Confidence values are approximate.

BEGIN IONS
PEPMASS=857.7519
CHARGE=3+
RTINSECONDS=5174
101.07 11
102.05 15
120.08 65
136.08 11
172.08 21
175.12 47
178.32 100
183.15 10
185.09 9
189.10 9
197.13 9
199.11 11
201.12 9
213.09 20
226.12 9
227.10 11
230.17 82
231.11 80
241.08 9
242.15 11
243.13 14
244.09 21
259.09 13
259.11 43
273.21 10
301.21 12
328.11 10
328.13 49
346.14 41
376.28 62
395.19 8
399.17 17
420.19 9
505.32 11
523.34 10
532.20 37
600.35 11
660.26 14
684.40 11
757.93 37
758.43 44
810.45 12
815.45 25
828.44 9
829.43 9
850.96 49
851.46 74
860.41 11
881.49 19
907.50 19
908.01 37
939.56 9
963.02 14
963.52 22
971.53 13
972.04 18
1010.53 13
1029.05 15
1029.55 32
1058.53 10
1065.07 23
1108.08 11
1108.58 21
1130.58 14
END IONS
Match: (ac)-S(ph)FSADQIADFK(tmt)EAFLLFDR
Posterior probability: 0.75
Alternatives: (ac)-SFS(ph)ADQIADFK(tmt)EAFLLFDR (prob. 0.25)
These differ only in where the modification sits.
Annotation under the best match: 101.07 -> immonium Q, 102.05 -> immonium E, 120.08 -> immonium F, 175.12 -> y_1, 230.17 -> intact tag, 259.11 -> b_2-H3PO4, 346.14 -> b_3-H3PO4, 420.19 -> y_3-NH3, 532.20 -> b_5-H3PO4, 660.26 -> b_6-H3PO4, 684.40 -> y_9++, 757.93 -> y_10++, 758.43 -> y_10++ isotope, 810.45 -> y_6, 815.45 -> y_11++, 850.96 -> y_12++, 851.46 -> y_12++ isotope, 881.49 -> y_7, 907.50 -> y_13++, 908.01 -> y_13++ isotope, 963.02 -> y_14-NH3++, 963.52 -> y_14-NH3++ isotope, 971.53 -> y_14++, 972.04 -> y_14++ isotope, 1010.53 -> y_8, 1029.05 -> y_15++, 1029.55 -> y_15++ isotope, 1108.08 -> y_17++, 1108.58 -> y_17++ isotope

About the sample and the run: Sample from Mus musculus. Sample details: strain: C57BL/6J; material: quadriceps muscle; extract: TiO2 phosphopeptide enrichment (acetyl-lysine flow-through); sex: female; mixed groups: young, aged, aged + Corylin, pooled reference. The proteins had been digested by trypsin. Mass spectrometer used: Orbitrap Fusion Lumos.